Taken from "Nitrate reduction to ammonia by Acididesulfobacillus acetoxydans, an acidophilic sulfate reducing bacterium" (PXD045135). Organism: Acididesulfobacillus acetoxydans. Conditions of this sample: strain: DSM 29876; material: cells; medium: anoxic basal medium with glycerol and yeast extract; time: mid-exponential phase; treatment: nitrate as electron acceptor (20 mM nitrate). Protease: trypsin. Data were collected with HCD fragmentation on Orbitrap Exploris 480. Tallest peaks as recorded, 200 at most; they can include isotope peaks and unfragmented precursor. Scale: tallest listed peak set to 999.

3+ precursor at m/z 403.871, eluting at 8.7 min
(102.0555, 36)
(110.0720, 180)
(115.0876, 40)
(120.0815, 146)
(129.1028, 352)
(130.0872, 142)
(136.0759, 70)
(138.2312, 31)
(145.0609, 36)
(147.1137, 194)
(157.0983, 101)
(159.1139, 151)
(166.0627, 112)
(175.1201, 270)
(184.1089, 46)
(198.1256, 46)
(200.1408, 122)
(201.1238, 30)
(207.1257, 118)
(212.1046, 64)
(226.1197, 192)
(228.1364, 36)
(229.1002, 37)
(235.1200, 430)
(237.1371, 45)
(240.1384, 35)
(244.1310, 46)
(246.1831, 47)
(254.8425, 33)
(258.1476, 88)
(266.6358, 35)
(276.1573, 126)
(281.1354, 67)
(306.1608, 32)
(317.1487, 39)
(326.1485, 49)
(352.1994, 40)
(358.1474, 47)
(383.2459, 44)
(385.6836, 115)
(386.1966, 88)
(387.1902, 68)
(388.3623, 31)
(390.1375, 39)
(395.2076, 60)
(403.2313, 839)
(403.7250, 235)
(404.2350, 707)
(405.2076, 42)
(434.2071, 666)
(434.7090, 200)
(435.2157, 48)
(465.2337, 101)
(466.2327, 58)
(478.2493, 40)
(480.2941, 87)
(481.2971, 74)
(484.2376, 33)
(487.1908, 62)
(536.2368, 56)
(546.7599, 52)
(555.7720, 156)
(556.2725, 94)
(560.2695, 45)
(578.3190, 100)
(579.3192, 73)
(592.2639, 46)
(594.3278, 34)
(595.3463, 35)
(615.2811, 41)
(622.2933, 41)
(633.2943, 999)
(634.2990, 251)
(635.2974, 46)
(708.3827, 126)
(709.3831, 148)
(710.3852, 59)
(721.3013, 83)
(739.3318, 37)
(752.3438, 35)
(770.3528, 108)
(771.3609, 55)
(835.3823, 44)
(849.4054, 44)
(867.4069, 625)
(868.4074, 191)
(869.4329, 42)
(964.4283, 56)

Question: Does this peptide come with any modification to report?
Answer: Nope.

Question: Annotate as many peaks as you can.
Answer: 633.2943: y5, 434.2071: y7²⁺, 867.4069: y7, 235.1200: PH internal, 129.1028: a2, 634.2990: y5 iso1, 434.7090: y7²⁺ iso1, 147.1137: y1, 226.1197: b3-H2O, 868.4074: y7 iso1, 110.0720: immonium H, 555.7720: y10²⁺, 130.0872: y1-NH3, 276.1573: y2, 207.1257: PH-CO internal, 385.6836: y6²⁺, 770.3528: y6, 157.0983: b2, 556.2725: y10²⁺ iso1, 258.1476: y2-H2O, 721.3013: PHPMEE internal, 387.1902: y3-H2O, 487.1908: PMEE internal, 536.2368: y4, 771.3609: y6 iso1, 546.7599: y10-H2O²⁺, 358.1474: PME internal, 635.2974: y5 iso2, 244.1310: b3, 849.4054: y7-H2O, 615.2811: y5-H2O, 317.1487: y5²⁺, 390.1375: MEE internal, 229.1002: PM internal, 145.0609: GS internal, 102.0555: immonium E, 752.3438: y6-H2O

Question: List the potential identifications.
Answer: VGSVPHPMEEK [high]